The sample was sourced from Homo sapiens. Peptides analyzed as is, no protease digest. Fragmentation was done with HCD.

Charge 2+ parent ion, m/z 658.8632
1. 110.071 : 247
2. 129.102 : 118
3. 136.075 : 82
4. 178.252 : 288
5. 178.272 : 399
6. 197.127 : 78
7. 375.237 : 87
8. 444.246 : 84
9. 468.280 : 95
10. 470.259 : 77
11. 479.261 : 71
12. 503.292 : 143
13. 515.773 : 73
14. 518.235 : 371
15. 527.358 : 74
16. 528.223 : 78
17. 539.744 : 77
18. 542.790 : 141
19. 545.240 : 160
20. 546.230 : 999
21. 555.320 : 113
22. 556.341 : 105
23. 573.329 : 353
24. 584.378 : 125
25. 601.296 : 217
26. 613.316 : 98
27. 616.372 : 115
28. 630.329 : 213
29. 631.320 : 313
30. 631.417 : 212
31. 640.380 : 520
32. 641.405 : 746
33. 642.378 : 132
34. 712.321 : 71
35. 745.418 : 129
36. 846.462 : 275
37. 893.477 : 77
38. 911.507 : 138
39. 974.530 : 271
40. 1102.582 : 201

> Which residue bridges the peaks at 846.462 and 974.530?
Gap 128.068: glutamine (Q), residue mass 128.059.

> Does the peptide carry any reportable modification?
Nope.

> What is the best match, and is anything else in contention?
LTQQTELQSLR
Conf.: confident

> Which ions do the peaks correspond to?
375.237 -> y3; 503.292 -> y4; 616.372 -> y5; 745.418 -> y6; 846.462 -> y7; 974.530 -> y8; 1102.582 -> y9; 479.261 -> y8-NH3++; 542.790 -> y9-H2O++; 197.127 -> b2-H2O